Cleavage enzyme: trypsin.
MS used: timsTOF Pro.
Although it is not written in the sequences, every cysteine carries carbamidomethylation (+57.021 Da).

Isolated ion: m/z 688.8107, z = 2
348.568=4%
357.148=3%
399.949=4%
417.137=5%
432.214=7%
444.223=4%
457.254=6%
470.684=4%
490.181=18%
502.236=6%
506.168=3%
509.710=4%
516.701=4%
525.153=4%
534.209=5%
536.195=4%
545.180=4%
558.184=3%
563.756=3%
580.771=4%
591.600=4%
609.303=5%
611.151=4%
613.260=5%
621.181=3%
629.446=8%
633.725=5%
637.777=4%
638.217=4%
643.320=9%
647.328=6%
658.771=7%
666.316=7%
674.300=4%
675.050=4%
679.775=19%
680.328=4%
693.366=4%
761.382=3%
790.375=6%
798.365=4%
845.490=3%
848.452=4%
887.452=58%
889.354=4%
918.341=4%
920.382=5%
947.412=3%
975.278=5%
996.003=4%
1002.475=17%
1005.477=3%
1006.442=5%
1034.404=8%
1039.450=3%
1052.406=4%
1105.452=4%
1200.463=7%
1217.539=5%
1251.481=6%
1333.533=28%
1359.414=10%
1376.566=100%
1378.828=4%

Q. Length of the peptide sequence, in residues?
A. A total of 13 residues.

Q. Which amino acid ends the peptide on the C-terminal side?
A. R, arginine.

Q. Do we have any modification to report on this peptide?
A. No, none to report.

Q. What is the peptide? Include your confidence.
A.
1. TDSADPFADGQPR, probability 99%

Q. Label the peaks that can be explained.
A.
- b4-H2O, 357.148
- y8 2+, 444.223
- y4, 457.254
- b5, 490.181
- y11 2+, 580.771
- y6, 643.320
- y7, 790.375
- y8, 887.452
- b9, 920.382
- y9, 1002.475
- b11, 1105.452